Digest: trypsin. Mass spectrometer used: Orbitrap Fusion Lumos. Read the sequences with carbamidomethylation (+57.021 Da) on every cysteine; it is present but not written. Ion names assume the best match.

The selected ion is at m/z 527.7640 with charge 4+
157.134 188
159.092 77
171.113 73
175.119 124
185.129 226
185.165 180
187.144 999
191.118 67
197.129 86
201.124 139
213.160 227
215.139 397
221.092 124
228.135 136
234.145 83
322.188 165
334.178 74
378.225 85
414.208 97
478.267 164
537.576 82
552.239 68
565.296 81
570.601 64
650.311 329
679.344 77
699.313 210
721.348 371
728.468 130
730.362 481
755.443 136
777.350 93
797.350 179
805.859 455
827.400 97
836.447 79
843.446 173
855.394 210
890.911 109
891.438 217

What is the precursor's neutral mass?
Neutral mass: 2107.027 Da; formula: (m/z − 1.00728) × 4.

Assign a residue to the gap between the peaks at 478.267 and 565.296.
The step is 87.029; serine (S) has residue mass 87.032 and matches it.

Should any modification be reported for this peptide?
Modifications to report: none.

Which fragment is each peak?
187.144 [a2+] | 805.859 [y14++] | 215.139 [b2+] | 185.129 [LA internal] | 855.394 [y15++] | 157.134 [LA-CO internal] | 797.350 [y14-NH3++] | 478.267 [y4+] | 228.135 [AVG internal] | 890.911 [y16++] | 777.350 [y13++] | 197.129 [b2-H2O+] | 234.145 [y2+] | 537.576 [y14+++] | 565.296 [y5+] | 679.344 [y6+] | 159.092 [W immonium] | 171.113 [AV internal] | 570.601 [y15+++]

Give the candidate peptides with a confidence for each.
TLLAVGGWNHENHNSPFSK, high, 99%

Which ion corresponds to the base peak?
Assignment for m/z 187.144: a2+, i.e. the first 2 residues (TL), charge 1+, minus CO.

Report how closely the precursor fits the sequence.
The expected m/z is 527.7632, making the error +1.6 ppm.